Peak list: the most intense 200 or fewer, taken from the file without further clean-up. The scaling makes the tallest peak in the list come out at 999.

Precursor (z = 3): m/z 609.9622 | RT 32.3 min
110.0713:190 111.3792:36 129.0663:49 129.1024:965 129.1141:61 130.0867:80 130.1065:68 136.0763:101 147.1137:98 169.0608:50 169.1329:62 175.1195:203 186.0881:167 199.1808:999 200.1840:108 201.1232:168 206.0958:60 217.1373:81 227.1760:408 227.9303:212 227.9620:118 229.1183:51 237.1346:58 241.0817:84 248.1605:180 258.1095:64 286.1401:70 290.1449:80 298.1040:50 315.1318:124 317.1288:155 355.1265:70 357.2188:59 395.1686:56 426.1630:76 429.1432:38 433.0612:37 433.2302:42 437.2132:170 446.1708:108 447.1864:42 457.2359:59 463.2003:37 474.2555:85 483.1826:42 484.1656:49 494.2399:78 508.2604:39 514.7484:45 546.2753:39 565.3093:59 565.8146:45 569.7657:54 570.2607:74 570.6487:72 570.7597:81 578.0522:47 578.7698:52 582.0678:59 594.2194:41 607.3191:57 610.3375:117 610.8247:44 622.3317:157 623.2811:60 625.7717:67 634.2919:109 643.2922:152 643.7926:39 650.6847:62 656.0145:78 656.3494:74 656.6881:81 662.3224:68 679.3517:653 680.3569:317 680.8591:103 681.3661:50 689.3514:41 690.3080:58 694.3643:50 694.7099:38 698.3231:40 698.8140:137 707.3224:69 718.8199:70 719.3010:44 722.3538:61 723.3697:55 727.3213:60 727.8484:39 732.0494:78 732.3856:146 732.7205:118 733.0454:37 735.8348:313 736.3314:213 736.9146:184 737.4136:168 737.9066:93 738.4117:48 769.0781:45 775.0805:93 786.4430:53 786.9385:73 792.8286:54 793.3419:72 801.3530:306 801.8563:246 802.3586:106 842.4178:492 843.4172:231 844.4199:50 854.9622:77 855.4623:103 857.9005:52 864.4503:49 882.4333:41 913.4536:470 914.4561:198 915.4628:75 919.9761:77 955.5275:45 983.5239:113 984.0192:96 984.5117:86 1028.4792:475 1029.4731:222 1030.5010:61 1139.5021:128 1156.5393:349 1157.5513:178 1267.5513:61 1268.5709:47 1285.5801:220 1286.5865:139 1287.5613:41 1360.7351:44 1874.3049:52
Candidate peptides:
* IIMGQEQDAYGGKFDR (confidence 99%)
Modifications: none; Elemental formula: C79H122N22O26S; Calculated mass: 1826.8621 Da; Precursor error: +1.4 ppm; Intensity explained: 56%; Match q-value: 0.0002; Source protein: Pentraxin family member (Apcs, G5BWM2); Protein positions: 150-165; Order not shown by the fragments: none
Peaks accounted for:
199.1808	a2
679.3517	y6
842.4178	y7
1028.4792	y9
913.4536	y8
227.1760	b2
1156.5393	y10
680.3569	y6 iso1
735.8348	y13++
801.3530	y14++
801.8563	y14++ iso1
843.4172	y7 iso1
1285.5801	y11
736.3314	y13++ iso1
175.1195	y1
914.4561	y8 iso1
1157.5513	y10 iso1
437.2132	y3
186.0881	internal GQ
622.3317	y5
317.1288	internal MGQ
643.2922	y11++
1286.5865	y11 iso1
698.8140	y12-NH3++
1139.5021	y10-NH3
315.1318	internal GQE
634.2919	y11-H2O++
446.1708	internal MGQE
200.1840	a2 iso1
802.3586	y14++ iso2
136.0763	Y immonium
570.7597	y10-NH3++ iso1
290.1449	y2
915.4628	y8 iso2
570.2607	y10-NH3++
707.3224	y12++
662.3224	y6-NH3
258.1095	internal QE
129.1141	R immonium
727.3213	y13-NH3++
457.2359	y8++
565.3093	y4
569.7657	y10-H2O++
578.7698	y10++
857.9005	y15++
681.3661	y6 iso2
844.4199	y7 iso2
1268.5709	y11-NH3
514.7484	y9++
698.3231	y12-H2O++
643.7926	y11++ iso1

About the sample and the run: Species listed for the study: Mus musculus and Heterocephalus glaber. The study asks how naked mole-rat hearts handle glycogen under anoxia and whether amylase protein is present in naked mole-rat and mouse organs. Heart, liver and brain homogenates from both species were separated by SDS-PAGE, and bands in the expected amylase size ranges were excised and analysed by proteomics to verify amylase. Experimental condition: extract: in-gel tryptic digest. Digestion of the proteins employed trypsin. Acquisition details: instrument Orbitrap Exploris 480, fragmentation HCD.